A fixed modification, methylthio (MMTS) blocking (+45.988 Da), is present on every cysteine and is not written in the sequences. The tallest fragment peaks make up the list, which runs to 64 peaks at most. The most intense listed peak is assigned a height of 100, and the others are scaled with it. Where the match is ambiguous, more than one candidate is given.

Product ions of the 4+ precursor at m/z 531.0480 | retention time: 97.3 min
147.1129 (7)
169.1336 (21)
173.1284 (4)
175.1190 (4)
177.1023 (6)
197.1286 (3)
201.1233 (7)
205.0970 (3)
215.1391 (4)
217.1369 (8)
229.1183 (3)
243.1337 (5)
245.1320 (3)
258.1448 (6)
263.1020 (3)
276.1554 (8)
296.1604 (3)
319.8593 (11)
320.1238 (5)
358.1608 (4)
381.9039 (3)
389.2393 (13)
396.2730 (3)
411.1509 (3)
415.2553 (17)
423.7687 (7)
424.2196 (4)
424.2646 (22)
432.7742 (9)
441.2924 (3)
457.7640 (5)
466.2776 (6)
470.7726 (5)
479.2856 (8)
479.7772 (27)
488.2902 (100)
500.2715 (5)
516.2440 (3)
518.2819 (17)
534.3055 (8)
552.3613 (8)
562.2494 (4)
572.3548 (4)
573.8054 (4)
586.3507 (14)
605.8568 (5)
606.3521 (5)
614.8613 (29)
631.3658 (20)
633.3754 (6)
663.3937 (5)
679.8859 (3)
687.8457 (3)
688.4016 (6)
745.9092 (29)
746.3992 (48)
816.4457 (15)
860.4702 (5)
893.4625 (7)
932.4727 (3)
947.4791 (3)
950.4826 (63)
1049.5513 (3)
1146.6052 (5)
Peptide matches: {"RAPVKPPTQPVGFDLEIEK": "firm"}
Modified residues: none | Molecular formula: C97H157N25O28 | Backbone bonds with an ion: 12 of 18 | Species: Mus musculus
Peak labels: 147.1129 -> y1 +K; 276.1554 -> y2 +E; 389.2393 -> y3 +I; 518.2819 -> y4 +E; 631.3658 -> y5 +L; 746.3992 -> y6 +D; 893.4625 -> y7 +F; 950.4826 -> y8 +G; 1049.5513 -> y9 +V; 1146.6052 -> y10 +P; 573.8054 -> y10++; 424.2646 -> b4; 552.3613 -> b5 +K; 488.2902 -> b9++; 586.3507 -> b11++ +PV; 614.8613 -> b12++ +G; 688.4016 -> b13++ +F; 745.9092 -> b14++ +D; 258.1448 -> y2-H2O; 500.2715 -> y4-H2O; 932.4727 -> y8-H2O; 415.2553 -> b8-H2O++; 479.2856 -> b9-H2O++; 479.7772 -> b9-NH3++; 605.8568 -> b12-H2O++; 606.3521 -> b12-NH3++; 679.8859 -> b13-NH3++; 396.2730 -> a4; 169.1336 -> PV-CO internal; 177.1023 -> GF-CO internal; 197.1286 -> PV internal; 201.1233 -> DL-CO internal; 205.0970 -> GF internal; 215.1391 -> LE-CO internal; 229.1183 -> DL internal; 243.1337 -> LE internal; 263.1020 -> FD internal; 296.1604 -> PPT internal; 320.1238 -> GFD internal; 358.1608 -> DLE internal; 424.2196 -> PPTQ internal; 516.2440 -> PVGFD internal

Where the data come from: The specimen is from Mus musculus. Sample details: strain: TSGFP trophoblast stem cell line; material: trophoblast stem cells; genotype: Tbl1x-3xFlag overexpression; treatment: PD0325901; dose: 3 µM; extract: anti-FLAG co-immunoprecipitation of nuclear extract, on-bead digest; method: Orbitrap Fusion Lumos. The enzyme used for digestion was trypsin. The technique used to fragment the peptides was HCD.